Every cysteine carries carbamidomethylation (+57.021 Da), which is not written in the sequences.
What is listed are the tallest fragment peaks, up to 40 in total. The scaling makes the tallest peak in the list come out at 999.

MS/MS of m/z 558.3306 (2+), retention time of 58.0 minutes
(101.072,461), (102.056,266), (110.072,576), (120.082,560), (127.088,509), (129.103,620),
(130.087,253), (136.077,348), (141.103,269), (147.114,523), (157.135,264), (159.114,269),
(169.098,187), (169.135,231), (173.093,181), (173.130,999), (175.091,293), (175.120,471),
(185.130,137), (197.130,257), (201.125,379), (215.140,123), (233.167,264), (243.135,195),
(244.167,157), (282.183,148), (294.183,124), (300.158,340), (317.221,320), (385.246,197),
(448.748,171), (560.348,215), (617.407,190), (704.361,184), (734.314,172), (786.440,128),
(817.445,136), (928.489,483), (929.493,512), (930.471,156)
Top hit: PADSKPILFK 65%
Measured neutral mass: 1114.647 Da
What each peak is:
(101.072,461) (unassigned), (102.056,266) (unassigned), (110.072,576) (unassigned), (120.082,560) (imm. F), (127.088,509) (unassigned), (129.103,620) (y1-H2O),
(130.087,253) (y1-NH3), (136.077,348) (unassigned), (141.103,269) (a2), (147.114,523) (y1), (157.135,264) (unassigned), (159.114,269) (unassigned),
(169.098,187) (b2), (169.135,231) (unassigned), (173.093,181) (unassigned), (173.130,999) (unassigned), (175.091,293) (unassigned), (175.120,471) (unassigned),
(185.130,137) (unassigned), (197.130,257) (unassigned), (201.125,379) (unassigned), (215.140,123) (unassigned), (233.167,264) (unassigned), (243.135,195) (unassigned),
(244.167,157) (unassigned), (282.183,148) (unassigned), (294.183,124) (y2), (300.158,340) (unassigned), (317.221,320) (unassigned), (385.246,197) (unassigned),
(448.748,171) (unassigned), (560.348,215) (unassigned), (617.407,190) (y5), (704.361,184) (unassigned), (734.314,172) (unassigned), (786.440,128) (unassigned),
(817.445,136) (unassigned), (928.489,483) (unassigned), (929.493,512) (unassigned), (930.471,156) (unassigned)

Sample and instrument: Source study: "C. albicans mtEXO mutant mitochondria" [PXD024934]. The material is from Candida albicans. Recorded for this sample: material: isolated mitochondria; extract: FASP trypsin digest. The digest was prepared with trypsin. Recorded with HCD fragmentation (instrument: LTQ Orbitrap Elite).